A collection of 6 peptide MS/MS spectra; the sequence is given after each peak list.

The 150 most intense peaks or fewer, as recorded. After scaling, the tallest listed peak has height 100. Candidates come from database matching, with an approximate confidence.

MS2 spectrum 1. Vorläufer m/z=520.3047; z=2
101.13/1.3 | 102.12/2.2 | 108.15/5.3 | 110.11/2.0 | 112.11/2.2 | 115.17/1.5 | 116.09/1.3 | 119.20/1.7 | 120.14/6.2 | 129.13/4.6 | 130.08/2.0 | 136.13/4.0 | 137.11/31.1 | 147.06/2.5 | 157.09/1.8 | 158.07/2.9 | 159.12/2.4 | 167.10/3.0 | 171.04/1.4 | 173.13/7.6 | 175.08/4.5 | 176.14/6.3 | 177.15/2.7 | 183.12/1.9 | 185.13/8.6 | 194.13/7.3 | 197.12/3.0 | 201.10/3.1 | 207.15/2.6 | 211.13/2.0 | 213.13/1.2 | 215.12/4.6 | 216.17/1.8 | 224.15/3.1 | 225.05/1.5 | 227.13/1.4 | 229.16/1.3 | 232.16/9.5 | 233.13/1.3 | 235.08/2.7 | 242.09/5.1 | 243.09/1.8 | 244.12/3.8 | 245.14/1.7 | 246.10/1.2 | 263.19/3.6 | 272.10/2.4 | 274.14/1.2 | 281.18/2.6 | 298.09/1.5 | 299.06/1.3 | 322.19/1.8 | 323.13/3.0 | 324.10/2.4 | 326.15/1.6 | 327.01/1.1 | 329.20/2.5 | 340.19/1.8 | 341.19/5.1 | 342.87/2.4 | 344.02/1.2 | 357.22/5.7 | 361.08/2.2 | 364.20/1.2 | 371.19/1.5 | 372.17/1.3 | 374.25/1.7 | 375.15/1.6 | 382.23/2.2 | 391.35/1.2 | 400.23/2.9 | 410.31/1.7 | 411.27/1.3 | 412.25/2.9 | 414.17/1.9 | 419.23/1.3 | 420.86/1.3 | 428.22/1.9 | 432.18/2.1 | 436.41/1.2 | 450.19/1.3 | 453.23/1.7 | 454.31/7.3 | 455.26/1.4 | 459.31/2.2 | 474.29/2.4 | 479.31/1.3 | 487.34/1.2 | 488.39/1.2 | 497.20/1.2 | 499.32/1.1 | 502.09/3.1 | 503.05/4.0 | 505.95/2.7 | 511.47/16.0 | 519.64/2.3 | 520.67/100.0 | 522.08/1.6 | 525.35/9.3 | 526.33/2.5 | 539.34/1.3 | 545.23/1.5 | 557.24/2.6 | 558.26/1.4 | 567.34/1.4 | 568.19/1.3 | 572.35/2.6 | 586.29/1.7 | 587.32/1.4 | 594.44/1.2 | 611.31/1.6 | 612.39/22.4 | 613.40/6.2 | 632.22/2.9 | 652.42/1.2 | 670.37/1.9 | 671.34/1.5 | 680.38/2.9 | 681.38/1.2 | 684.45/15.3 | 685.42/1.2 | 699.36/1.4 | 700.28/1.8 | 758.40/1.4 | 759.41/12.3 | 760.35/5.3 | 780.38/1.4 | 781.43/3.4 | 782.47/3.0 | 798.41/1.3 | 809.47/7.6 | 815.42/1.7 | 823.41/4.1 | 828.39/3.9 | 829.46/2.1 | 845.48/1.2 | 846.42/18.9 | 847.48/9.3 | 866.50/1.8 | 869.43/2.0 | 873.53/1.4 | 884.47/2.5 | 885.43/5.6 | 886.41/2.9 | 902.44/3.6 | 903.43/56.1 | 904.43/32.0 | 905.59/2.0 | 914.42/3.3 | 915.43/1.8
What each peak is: 185.13 y1+ +R(+10), 242.09 y2+ +G, 341.19 y3+ +V, 454.31 y4+ +L, 525.35 y5+ +A, 612.39 y6+ +S, 759.41 y7+ +F, 846.42 y8+ +S, 903.43 y9+ +G, 194.13 b2+ +K(+8)G, 281.18 b3+ +S, 428.22 b4+ +F, 586.29 b6+ +SA, 699.36 b7+ +L, 798.41 b8+ +V, 885.43 y9-H2O+, 176.14 b2-H2O+, 781.43 b8-NH3+, 511.47 precursor-H2O++, 120.14 imm F, 455.26 y4+ 13C, 526.33 y5+ 13C, 613.40 y6+ 13C, 760.35 y7+ 13C, 847.48 y8+ 13C, 904.43 y9+ 13C
Top candidate: K(+8)GSFSALVGR(+10)
Chance of being right: 0.99
Next best: -
Backbone bonds with an ion: 9 of 9
Order taken from the database: none

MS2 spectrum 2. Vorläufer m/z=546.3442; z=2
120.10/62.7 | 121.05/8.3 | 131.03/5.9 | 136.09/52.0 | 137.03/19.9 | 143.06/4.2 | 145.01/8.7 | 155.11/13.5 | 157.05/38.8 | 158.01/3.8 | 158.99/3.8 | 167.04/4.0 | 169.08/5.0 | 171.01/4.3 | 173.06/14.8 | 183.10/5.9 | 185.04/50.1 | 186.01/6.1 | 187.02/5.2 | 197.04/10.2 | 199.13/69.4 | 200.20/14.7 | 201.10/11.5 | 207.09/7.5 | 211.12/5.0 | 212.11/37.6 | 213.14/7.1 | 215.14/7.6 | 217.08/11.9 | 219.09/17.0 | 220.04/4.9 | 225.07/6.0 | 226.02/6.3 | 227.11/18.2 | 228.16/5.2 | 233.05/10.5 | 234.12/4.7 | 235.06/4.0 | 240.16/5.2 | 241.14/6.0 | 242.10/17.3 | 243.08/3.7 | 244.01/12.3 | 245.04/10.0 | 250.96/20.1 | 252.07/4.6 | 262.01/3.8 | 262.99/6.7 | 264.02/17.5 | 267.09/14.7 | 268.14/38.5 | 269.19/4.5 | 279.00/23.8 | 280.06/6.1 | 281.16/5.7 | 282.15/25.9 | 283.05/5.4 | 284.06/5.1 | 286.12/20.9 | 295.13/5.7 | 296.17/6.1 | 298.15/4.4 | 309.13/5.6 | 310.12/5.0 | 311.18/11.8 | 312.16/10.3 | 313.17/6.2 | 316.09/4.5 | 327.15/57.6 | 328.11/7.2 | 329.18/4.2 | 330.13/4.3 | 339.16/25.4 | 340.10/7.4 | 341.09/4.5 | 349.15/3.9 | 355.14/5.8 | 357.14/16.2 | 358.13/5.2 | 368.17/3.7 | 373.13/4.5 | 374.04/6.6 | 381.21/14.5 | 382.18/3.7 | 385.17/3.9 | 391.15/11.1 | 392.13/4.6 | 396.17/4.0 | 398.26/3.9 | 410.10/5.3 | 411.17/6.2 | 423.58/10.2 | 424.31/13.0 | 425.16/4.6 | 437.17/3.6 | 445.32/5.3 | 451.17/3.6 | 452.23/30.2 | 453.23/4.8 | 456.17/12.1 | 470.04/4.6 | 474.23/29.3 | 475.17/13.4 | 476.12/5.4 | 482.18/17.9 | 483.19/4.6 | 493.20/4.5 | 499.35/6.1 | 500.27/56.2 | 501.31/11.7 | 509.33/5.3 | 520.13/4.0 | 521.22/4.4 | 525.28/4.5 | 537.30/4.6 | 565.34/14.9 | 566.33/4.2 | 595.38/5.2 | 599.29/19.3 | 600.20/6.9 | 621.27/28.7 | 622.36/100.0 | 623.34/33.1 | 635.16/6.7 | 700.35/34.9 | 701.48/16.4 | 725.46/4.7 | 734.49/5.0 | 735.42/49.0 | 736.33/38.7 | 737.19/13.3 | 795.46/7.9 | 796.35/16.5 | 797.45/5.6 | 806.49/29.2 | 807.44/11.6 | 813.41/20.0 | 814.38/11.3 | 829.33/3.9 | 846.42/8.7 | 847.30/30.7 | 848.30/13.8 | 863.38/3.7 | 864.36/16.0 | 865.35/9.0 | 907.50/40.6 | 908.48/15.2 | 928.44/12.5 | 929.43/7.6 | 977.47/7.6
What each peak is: 282.15 y2+ +PR(+10), 381.21 y3+ +V, 452.23 y4+ +A, 565.34 y5+ +L, 622.36 y6+ +G, 735.42 y7+ +L, 806.49 y8+ +A, 907.50 y9+ +T, 286.12 b3+ +ALT, 357.14 b4+ +A, 268.14 b3-H2O+, 339.16 b4-H2O+, 509.33 b6-H2O+, 157.05 a2+, 185.04 y1+ or b2+, 358.13 b4+ 13C, 382.18 y3+ 13C, 453.23 y4+ 13C, 566.33 y5+ 13C, 623.34 y6+ 13C, 807.44 y8+ 13C, 908.48 y9+ 13C
Top candidate: ALTALGLAVPR(+10)
Chance of being right: 0.99
Next best: -
Backbone bonds with an ion: 8 of 10
Order taken from the database: A1-L2, P10-R11

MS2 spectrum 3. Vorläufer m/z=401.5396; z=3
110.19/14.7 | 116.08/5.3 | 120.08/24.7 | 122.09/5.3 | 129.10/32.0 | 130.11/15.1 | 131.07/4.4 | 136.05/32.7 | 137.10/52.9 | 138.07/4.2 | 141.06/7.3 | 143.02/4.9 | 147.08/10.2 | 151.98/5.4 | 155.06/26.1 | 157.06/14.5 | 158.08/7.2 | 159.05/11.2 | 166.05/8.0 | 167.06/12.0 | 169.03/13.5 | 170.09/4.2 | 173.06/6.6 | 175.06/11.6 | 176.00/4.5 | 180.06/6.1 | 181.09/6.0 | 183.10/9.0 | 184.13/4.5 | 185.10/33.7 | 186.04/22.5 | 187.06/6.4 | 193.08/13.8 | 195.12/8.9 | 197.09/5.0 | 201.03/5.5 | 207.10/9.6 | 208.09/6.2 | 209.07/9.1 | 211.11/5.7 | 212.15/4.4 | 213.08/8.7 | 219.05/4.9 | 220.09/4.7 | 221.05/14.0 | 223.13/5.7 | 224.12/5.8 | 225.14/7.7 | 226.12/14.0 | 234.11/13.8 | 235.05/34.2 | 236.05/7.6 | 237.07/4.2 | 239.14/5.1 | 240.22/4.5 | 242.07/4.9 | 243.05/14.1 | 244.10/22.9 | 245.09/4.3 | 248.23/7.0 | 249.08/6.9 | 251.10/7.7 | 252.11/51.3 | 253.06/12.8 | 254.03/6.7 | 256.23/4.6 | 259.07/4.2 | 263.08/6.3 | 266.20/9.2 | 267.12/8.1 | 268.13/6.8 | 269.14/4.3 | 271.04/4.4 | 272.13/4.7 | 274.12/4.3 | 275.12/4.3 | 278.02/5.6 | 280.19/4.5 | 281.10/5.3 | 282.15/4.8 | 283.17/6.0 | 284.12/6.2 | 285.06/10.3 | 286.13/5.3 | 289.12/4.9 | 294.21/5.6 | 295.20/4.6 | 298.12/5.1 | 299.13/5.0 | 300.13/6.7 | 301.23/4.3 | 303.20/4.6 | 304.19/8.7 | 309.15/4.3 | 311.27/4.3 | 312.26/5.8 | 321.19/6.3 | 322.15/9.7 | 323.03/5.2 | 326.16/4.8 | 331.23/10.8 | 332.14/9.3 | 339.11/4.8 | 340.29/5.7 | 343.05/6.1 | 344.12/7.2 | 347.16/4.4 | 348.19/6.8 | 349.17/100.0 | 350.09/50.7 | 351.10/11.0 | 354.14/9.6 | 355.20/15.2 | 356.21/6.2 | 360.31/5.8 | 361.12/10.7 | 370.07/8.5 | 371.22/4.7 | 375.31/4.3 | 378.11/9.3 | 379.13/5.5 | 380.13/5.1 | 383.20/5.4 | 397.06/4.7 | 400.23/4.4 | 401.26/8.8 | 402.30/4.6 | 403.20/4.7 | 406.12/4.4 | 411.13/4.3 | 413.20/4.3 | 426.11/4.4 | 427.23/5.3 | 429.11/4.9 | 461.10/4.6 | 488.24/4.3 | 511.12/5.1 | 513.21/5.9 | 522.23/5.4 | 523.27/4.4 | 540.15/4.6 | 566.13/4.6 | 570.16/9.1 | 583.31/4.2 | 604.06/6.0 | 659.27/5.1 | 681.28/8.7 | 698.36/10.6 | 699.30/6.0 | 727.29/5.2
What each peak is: 155.06 y1+ +K(+8), 252.11 y2+ +P, 349.17 y3+ +P, 698.36 y6+ +PHD, 157.06 b2+ +VG, 285.06 b3+ +Q, 370.07 b7++, 137.10 y1-H2O+, 234.11 y2-H2O+, 129.10 a2+, 110.19 imm H, 136.05 imm Y, 699.30 y6+ 13C
Top candidate: VGQGYPHDPPK(+8)
Chance of being right: 0.99
Next best: -
Backbone bonds with an ion: 7 of 10
Order taken from the database: V1-G2, G4-Y5, P6-H7

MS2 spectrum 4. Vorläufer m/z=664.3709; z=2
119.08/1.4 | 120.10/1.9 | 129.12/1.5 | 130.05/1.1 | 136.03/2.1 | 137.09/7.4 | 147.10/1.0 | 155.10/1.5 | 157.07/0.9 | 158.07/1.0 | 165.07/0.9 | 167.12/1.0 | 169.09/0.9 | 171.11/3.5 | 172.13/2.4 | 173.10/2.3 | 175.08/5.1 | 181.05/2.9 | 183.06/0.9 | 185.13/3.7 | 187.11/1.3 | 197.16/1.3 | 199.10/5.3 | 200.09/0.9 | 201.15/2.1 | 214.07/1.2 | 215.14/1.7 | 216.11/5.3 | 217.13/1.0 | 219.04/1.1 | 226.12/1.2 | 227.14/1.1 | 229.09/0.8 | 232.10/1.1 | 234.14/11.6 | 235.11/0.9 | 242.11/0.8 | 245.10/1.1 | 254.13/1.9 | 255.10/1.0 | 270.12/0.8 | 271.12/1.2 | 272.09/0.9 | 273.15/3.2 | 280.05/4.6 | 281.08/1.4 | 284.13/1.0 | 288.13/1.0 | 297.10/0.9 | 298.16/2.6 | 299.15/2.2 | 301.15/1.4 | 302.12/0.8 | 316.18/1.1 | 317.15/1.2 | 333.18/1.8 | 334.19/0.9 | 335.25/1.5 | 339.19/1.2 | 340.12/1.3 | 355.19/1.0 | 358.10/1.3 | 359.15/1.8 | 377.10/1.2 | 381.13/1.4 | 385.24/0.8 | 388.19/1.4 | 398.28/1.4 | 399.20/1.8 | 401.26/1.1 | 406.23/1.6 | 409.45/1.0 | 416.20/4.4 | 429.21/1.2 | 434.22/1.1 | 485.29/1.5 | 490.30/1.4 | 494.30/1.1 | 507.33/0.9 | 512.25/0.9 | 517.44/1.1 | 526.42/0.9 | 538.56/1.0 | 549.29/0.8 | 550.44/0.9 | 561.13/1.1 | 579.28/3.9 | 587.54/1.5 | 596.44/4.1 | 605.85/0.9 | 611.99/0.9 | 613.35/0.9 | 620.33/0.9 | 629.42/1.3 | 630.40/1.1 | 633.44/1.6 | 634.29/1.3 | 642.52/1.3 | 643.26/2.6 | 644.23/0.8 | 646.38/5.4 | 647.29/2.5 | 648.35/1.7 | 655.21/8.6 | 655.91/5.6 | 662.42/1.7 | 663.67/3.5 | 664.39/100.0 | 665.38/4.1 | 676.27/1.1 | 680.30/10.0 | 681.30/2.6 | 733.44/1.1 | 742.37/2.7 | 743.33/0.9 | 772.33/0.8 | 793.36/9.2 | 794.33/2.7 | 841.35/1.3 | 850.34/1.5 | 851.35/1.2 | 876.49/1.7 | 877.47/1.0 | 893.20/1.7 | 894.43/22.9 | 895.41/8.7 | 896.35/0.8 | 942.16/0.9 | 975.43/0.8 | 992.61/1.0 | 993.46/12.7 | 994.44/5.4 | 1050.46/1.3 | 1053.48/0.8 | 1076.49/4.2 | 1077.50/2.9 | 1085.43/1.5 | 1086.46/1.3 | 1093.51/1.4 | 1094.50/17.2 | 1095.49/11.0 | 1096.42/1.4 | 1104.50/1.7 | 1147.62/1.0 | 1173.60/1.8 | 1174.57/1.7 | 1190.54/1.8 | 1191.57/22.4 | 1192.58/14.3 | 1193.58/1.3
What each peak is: 185.13 y1+ +R(+10), 272.09 y2+ +S, 359.15 y3+ +S, 579.28 y5+ +YG, 680.30 y6+ +T, 793.36 y7+ +L, 894.43 y8+ +T, 993.46 y9+ +V, 1094.50 y10+ +T, 1191.57 y11+ +P, 596.44 y11++, 234.14 b2+ +K(+8)P, 335.25 b3+ +T, 434.22 b4+ +V, 167.12 y1-H2O+, 254.13 y2-H2O+, 399.20 y4-NH3+, 1076.49 y10-H2O+, 1173.60 y11-H2O+, 216.11 b2-H2O+, 317.15 b3-H2O+, 406.23 a4+, 507.33 a5+, 655.21 precursor-H2O++, 136.03 imm Y, 681.30 y6+ 13C, 794.33 y7+ 13C, 895.41 y8+ 13C, 994.44 y9+ 13C, 1095.49 y10+ 13C, 1174.57 y11-H2O+ 13C, 1192.58 y11+ 13C
Top candidate: K(+8)PTVTLTYGSSR(+10)
Chance of being right: 0.99
Next best: -
Backbone bonds with an ion: 10 of 11
Order taken from the database: Y8-G9

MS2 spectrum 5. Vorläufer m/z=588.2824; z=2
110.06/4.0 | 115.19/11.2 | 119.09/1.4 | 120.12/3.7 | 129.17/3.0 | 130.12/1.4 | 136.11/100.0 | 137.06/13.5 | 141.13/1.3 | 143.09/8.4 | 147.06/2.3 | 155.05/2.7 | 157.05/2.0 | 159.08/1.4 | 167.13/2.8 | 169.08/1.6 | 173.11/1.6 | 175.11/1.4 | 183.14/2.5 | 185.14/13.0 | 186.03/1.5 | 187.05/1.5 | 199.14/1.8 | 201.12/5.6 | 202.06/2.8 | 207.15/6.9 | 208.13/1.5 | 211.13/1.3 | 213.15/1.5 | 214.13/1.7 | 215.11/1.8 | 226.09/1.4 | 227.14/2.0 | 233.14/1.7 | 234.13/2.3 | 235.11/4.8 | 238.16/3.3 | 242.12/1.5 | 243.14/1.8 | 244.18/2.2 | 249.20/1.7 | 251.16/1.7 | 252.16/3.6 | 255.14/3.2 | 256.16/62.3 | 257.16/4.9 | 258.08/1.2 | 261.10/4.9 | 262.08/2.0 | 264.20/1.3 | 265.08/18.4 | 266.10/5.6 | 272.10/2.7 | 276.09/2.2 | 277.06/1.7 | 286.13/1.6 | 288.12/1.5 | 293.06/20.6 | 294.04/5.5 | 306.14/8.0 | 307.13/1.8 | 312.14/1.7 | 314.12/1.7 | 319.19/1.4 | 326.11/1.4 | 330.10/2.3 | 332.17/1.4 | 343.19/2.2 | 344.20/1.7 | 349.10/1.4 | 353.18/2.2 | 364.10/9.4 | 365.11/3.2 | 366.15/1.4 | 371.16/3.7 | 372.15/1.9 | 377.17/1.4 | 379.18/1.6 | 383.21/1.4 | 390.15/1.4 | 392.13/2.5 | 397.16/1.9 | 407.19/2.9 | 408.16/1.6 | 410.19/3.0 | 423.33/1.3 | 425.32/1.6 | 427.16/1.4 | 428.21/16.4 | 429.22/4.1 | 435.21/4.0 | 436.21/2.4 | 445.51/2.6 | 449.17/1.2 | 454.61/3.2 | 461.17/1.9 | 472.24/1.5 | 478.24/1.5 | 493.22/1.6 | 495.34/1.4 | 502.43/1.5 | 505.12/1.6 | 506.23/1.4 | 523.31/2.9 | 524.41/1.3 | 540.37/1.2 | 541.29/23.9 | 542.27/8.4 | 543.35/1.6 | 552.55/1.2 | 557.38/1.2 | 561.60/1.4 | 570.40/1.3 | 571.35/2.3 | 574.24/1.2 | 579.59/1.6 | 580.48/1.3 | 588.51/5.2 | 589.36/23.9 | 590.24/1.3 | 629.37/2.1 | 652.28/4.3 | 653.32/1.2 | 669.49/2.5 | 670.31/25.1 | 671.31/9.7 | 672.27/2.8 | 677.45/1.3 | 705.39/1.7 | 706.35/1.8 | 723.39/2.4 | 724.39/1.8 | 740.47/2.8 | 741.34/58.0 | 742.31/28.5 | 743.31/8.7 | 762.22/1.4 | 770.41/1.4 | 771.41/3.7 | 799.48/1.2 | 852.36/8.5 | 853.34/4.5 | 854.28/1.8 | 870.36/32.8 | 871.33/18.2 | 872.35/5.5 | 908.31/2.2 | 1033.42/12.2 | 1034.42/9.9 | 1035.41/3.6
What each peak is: 185.14 y1+ +R(+10), 256.16 y2+ +A, 371.16 y3+ +D, 428.21 y4+ +G, 541.29 y5+ +L, 670.31 y6+ +E, 741.34 y7+ +A, 870.36 y8+ +E, 1033.42 y9+ +Y, 143.09 b2+ +AA, 306.14 b3+ +Y, 435.21 b4+ +E, 167.13 y1-H2O+, 238.16 y2-H2O+, 353.18 y3-H2O+, 410.19 y4-H2O+, 523.31 y5-H2O+, 652.28 y6-H2O+, 723.39 y7-H2O+, 852.36 y8-H2O+, 115.19 a2+, 407.19 a4+, 136.11 imm Y, 429.22 y4+ 13C, 524.41 y5-H2O+ 13C, 542.27 y5+ 13C, 671.31 y6+ 13C, 742.31 y7+ 13C, 871.33 y8+ 13C, 1034.42 y9+ 13C
Top candidate: AAYEAELGDAR(+10)
Chance of being right: 0.99
Next best: -
Backbone bonds with an ion: 9 of 10
Order taken from the database: none

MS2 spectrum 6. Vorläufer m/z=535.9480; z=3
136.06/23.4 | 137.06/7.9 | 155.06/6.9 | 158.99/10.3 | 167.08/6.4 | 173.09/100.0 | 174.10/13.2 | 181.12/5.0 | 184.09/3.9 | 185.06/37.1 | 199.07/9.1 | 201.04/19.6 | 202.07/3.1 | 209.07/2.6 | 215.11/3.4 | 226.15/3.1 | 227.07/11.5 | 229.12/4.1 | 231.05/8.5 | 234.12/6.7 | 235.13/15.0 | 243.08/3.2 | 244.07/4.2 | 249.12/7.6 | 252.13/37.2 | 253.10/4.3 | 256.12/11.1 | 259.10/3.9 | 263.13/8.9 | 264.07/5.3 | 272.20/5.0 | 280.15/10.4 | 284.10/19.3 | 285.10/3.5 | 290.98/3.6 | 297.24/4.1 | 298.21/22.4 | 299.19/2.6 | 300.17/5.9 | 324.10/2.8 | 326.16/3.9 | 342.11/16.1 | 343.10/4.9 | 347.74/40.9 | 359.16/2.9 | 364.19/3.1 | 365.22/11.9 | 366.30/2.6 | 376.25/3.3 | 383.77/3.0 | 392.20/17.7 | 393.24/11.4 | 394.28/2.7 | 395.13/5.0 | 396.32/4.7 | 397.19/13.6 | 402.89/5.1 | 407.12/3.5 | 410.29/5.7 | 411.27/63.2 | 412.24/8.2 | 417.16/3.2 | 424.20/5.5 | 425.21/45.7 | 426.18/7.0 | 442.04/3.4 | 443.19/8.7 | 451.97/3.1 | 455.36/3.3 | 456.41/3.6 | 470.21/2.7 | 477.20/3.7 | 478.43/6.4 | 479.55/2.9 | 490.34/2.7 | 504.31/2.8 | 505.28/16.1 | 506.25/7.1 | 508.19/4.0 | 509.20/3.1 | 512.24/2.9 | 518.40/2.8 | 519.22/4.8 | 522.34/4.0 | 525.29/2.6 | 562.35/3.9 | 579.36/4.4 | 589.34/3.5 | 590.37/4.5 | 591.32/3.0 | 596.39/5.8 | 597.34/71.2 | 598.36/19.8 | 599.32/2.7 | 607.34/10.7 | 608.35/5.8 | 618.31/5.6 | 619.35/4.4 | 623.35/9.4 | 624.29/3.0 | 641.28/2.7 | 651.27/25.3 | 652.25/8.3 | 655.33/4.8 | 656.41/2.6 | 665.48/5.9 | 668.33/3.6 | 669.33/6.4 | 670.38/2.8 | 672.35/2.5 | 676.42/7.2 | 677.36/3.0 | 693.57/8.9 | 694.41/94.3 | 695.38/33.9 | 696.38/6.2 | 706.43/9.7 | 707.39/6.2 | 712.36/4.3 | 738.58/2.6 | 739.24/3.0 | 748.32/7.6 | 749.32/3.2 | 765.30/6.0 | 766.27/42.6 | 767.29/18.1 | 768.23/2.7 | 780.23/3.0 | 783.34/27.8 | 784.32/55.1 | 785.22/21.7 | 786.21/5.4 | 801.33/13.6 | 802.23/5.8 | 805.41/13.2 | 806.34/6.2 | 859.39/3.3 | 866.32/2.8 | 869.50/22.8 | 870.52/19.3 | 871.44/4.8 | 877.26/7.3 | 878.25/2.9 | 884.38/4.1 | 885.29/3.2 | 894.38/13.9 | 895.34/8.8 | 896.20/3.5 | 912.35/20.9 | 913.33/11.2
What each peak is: 185.06 y1+ +R(+10), 298.21 y2+ +L, 411.27 y3+ +L, 597.34 y4+ +W, 694.41 y5+ +P, 347.74 y5++, 443.19 b3+ +EFR(+10), 669.33 b5+ +PE, 784.32 b6+ +D, 912.35 b7+ +Q, 505.28 b8++ +P, 280.15 y2-H2O+, 805.41 y6-NH3+, 425.21 b3-H2O+, 651.27 b5-H2O+, 766.27 b6-H2O+, 894.38 b7-H2O+, 249.12 a2+, 158.99 imm W, 412.24 y3+ 13C, 670.38 b5+ 13C, 695.38 y5+ 13C, 767.29 b6-H2O+ 13C, 785.22 b6+ 13C, 806.34 y6-NH3+ 13C, 895.34 b7-H2O+ 13C, 913.33 b7+ 13C
Top candidate: EFR(+10)PEDQPWLLR(+10)
Chance of being right: 0.99
Next best: -
Backbone bonds with an ion: 8 of 11
Order taken from the database: E1-R3, P4-E5

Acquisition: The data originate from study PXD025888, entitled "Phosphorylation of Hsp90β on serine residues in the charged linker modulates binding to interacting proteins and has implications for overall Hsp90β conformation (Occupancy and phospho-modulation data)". Taxon: Homo sapiens. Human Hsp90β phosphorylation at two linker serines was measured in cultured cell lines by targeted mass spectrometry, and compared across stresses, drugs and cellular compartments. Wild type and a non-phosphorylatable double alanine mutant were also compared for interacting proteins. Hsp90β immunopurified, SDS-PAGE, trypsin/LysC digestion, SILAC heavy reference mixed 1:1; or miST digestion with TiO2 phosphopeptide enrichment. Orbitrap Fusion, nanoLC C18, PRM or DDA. The data come from Orbitrap Fusion. Expect fragment mass errors of up to 0.5 m/z.